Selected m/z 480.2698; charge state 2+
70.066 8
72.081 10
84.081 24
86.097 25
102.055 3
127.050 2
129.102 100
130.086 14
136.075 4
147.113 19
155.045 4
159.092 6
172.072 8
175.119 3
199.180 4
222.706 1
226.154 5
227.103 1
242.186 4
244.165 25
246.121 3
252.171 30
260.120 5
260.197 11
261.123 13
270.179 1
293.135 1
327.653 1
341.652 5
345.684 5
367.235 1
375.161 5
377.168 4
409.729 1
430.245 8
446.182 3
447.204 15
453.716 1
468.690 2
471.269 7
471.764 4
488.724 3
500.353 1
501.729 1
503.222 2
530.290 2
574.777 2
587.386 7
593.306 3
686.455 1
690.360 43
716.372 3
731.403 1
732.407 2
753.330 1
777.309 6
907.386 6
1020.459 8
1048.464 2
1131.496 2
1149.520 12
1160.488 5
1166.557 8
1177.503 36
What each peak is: imm. P at 70.066 | imm. K-NH3 at 84.081 | imm. L/I at 86.097 | y1-H2O at 129.102 | y1-NH3 at 130.086 | imm. Y at 136.075 | y1 at 147.113 | imm. W at 159.092 | y2-H2O at 226.154 | a2 at 242.186 | y2 at 244.165 | b2-H2O at 252.171 | b2 at 270.179 | y5 2+ at 345.684 | b3 at 367.235 | y6 2+ at 409.729 | y3 at 430.245 | PYW internal at 447.204 | precursor-H2O 2+ at 471.269 | precursor-NH3 2+ at 471.764 | b4 at 530.290 | y4 at 593.306 | y5 at 690.360 | b5 at 716.372
Candidates:
1) [Formyl]-LKPYWPK (90%)
Theoretical neutral mass: 958.5276 Da; Error: -2.7 ppm; Intensity explained: 65%; Precursor neutral mass: 958.525 Da

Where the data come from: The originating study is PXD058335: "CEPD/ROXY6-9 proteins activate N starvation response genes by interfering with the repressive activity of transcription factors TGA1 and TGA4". The biological material was derived from Arabidopsis thaliana. Recorded for this sample: strain: Col-0; material: root; treatment: biotin 150 µM, 1 h; extract: streptavidin pull-down of biotinylated proteins. Digest: trypsin. Recorded on Q Exactive HF. Where isotope peaks gave a fragment's charge, it was converted to its singly charged m/z.